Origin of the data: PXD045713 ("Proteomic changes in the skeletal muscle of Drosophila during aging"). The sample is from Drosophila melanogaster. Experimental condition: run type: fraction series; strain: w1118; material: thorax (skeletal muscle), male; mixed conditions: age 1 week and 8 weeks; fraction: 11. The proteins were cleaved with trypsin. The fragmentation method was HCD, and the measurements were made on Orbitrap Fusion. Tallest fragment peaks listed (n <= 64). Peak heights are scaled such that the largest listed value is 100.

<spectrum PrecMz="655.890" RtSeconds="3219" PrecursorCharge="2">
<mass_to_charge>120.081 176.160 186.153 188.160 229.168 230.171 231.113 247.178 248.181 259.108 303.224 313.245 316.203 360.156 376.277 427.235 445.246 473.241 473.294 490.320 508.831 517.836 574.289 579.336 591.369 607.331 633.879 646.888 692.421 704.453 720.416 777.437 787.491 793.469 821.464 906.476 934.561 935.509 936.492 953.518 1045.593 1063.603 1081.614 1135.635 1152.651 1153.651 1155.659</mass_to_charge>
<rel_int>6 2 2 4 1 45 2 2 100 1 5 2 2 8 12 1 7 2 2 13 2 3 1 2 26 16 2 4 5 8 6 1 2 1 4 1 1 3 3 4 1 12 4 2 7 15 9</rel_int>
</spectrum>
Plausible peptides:
* [TMT6plex]-EFTTLNK[TMT6plex] (confidence 50%)
* [TMT6plex]-EFTLTNK[TMT6plex] (confidence 15%)
The order of two neighbouring residues is in doubt.
Neutral mass: 1309.765 Da
Labelled peaks (first sequence): 120.081 is imm. F | 230.171 is intact tag | 376.277 is y1 | 473.294 is y2-NH3 | 490.320 is y2 | 579.336 is a3 | 607.331 is b3 | 646.888 is precursor-H2O++ | 704.453 is y4 | 787.491 is y5-H2O | 793.469 is a5 | 821.464 is b5 | 934.561 is y6-H2O | 935.509 is b6